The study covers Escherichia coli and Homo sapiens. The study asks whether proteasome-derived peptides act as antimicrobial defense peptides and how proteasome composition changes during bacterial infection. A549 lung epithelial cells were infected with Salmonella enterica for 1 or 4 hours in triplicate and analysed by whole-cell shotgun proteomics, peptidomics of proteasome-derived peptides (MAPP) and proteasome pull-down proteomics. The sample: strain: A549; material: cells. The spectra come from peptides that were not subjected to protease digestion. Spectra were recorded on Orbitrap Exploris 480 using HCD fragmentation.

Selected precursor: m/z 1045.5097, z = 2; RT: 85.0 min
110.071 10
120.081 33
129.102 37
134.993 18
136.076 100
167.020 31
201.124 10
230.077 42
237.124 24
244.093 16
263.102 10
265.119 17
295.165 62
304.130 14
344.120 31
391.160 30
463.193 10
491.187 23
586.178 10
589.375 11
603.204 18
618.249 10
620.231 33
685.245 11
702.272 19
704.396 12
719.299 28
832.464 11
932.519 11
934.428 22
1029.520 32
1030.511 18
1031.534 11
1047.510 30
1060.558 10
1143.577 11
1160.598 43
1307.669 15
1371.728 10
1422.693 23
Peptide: DNNFEVKSLIFDQSGTYL, very strong
Modified residues: none | Chemical formula: C94H140N22O32 | Precursor error: +2.1 ppm | Observed mass: 2089.005 Da | Residues the ladder does not order: D1-N2, K7-S8, Q13-T16, Y17-L18
Labelled peaks: immonium F = 120.081, immonium Y = 136.076, internal SL = 201.124, b(2) = 230.077, internal TY-CO = 237.124, internal DQ = 244.093, internal FD = 263.102, internal TY = 265.119, y(2) = 295.165, b(3) = 344.120, internal NFE = 391.160, a(4) = 463.193, b(4) = 491.187, b(5)-NH3 = 603.204, b(5) = 620.231, b(6)-NH3 = 702.272, b(6) = 719.299, b(8) = 934.428, b(9) = 1047.510, b(10)-NH3 = 1143.577, b(10) = 1160.598, b(11) = 1307.669, y(12) = 1371.728, b(12) = 1422.693